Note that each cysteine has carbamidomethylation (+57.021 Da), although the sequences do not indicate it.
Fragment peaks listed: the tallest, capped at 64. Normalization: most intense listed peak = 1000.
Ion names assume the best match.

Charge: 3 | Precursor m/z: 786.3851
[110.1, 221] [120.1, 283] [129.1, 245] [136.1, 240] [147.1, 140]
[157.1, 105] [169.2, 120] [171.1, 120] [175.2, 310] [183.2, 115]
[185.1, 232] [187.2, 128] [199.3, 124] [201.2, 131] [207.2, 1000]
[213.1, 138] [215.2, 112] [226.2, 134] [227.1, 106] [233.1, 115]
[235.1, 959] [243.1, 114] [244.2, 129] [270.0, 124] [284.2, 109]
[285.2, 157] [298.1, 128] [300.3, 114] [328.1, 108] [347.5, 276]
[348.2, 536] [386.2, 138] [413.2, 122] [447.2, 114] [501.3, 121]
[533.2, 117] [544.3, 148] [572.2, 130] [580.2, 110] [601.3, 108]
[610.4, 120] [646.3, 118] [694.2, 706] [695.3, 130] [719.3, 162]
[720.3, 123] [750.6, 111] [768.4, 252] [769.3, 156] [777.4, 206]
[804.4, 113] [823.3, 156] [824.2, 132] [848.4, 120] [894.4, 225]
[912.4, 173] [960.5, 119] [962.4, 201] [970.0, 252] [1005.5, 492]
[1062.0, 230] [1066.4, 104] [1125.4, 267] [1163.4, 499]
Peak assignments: 175.2 is y_1 +R, 694.2 is y_5, 894.4 is y_7 +TV, 1163.4 is y_10 +PGD, 912.4 is y_15++, 970.0 is y_16++ +D, 1005.5 is y_17++ +A, 1062.0 is y_18++ +I, 235.1 is b_2 +SF, 348.2 is b_3 +I, 580.2 is y_4-NH3, 207.2 is a_2, 646.3 is y_11++ or b_11++, 1066.4 is y_9 or b_9, 110.1 is immonium H, 120.1 is immonium F, 136.1 is immonium Y, 695.3 is y_5 iso1
Call: SFIADFTHFKPGDTVPQMYR - firm, 99%
Modified residues: none; Molecular formula: C109H157N27O30S; Precursor error: +1.0 ppm; Share of listed intensity explained: 50%; Bonds covered: 8 of 19; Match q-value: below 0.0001; Stretches of unproven order: S1-F2, F6-K10, P11-D13, T14-V15, P16-Y19

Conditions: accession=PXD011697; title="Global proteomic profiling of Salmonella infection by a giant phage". This one is from Salmonella phage SPN3US. The sample was digested using trypsin. Spectra from Orbitrap Fusion Lumos. The fragment scans are low resolution (about ±0.5 m/z).